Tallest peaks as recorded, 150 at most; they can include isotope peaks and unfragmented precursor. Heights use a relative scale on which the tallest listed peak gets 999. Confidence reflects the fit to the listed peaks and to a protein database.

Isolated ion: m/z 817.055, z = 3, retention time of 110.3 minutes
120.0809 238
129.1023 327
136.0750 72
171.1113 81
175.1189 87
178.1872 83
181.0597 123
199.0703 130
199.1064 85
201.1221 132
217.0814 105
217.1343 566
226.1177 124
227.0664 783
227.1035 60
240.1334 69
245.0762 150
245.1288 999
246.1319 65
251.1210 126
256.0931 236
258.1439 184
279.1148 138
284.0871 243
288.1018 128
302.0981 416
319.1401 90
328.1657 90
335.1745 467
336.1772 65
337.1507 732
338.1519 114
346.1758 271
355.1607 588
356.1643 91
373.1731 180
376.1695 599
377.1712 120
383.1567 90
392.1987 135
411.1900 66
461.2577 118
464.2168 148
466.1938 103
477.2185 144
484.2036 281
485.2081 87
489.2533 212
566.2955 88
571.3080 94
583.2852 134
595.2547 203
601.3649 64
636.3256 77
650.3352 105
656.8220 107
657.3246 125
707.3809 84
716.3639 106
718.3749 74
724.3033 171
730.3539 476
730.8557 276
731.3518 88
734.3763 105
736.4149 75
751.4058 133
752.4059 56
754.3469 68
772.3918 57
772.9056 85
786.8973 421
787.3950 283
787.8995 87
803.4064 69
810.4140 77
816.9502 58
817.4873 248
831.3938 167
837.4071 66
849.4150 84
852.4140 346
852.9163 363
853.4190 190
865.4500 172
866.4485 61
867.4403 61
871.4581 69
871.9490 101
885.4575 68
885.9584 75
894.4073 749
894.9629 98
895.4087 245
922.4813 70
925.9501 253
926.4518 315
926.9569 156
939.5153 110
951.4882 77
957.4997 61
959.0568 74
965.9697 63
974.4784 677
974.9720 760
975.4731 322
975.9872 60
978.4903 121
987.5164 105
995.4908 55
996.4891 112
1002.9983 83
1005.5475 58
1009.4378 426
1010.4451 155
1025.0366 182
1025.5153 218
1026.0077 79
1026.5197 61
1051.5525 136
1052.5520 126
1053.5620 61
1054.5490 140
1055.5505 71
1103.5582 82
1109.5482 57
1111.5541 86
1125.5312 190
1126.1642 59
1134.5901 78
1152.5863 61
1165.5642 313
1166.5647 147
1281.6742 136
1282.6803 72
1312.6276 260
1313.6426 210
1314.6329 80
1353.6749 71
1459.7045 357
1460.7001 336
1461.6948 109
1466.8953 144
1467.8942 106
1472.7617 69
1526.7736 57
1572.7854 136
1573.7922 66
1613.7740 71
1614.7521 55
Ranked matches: {"EDGVTPFMIFFK[+28.0313]DGLEMEK[+28.0313]C[+57.0215]": 0.90}
Elemental formula: C111H169N23O33S3
Explained intensity: 63%
Bond coverage: 15 of 19
Protein match: Translationally-controlled tumor protein (Tpt1, P63028)
Fragment annotation: 120.0809: immonium F, 171.1113: internal-GL, 199.1064: internal-TP, 201.1221: internal-VT, 217.0814: a2, 217.1343: internal-PF-CO, 227.0664: b2-H2O, 240.1334: internal-GVT-H2O, 245.0762: b2, 245.1288: internal-PF, 246.1319: internal-PF isotope, 251.1210: internal-FM-CO, 258.1439: internal-GVT, 279.1148: internal-FM, 284.0871: b3-H2O, 302.0981: b3, 328.1657: internal-TPF-H2O, 335.1745: y2, 336.1772: y2 isotope, 346.1758: internal-TPF, 373.1731: internal-DGVT, 376.1695: internal-PFM, 377.1712: internal-PFM isotope, 383.1567: b4-H2O, 392.1987: internal-FMI, 464.2168: y3, 477.2185: internal-TPFM, 484.2036: b5-H2O, 485.2081: b5-H2O isotope, 489.2533: internal-PFMI, 566.2955: internal-FFK[+28.0313]D, 583.2852: y9 2+, 595.2547: y4, 636.3256: internal-PFMIF, 656.8220: y10 2+, 657.3246: y10 2+ isotope, 724.3033: y5, 730.3539: y11 2+, 730.8557: y11 2+ isotope, 731.3518: y11 2+ 2nd isotope, 786.8973: y12 2+, 787.3950: y12 2+ isotope, 787.8995: y12 2+ 2nd isotope, 852.4140: y13 2+, 852.9163: y13 2+ isotope, 853.4190: y13 2+ 2nd isotope, 894.4073: y7, 895.4087: y7 isotope, 925.9501: y14 2+, 926.4518: y14 2+ isotope, 926.9569: y14 2+ 2nd isotope, 965.9697: y15-NH3 2+, 974.4784: y15 2+, 974.9720: y15 2+ isotope, 975.4731: y15 2+ 2nd isotope, 1009.4378: y8, 1010.4451: y8 isotope, 1165.5642: y9, 1166.5647: y9 isotope, 1312.6276: y10, 1459.7045: y11, 1460.7001: y11 isotope, 1461.6948: y11 2nd isotope, 1572.7854: y12, 1573.7922: y12 isotope

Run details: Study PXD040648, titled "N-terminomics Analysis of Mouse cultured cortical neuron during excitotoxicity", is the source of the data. Material from Mus musculus was analysed. The study asks which neuronal proteins are proteolytically processed during glutamate-induced excitotoxicity, using N-terminomics (TAILS) on cultured mouse cortical neurons. Untreated neurons and neurons treated with 100 µM glutamate, with or without 20 µM calpeptin, for 30 or 240 min were differentially dimethyl-labelled and combined 1:1, in three biological replicates. These runs appear to be fractions of a calpeptin plus glutamate, 240 min, replicate 3 mix. Protease: trypsin. The measurements used LTQ Orbitrap as the mass spectrometer and HCD for fragmentation.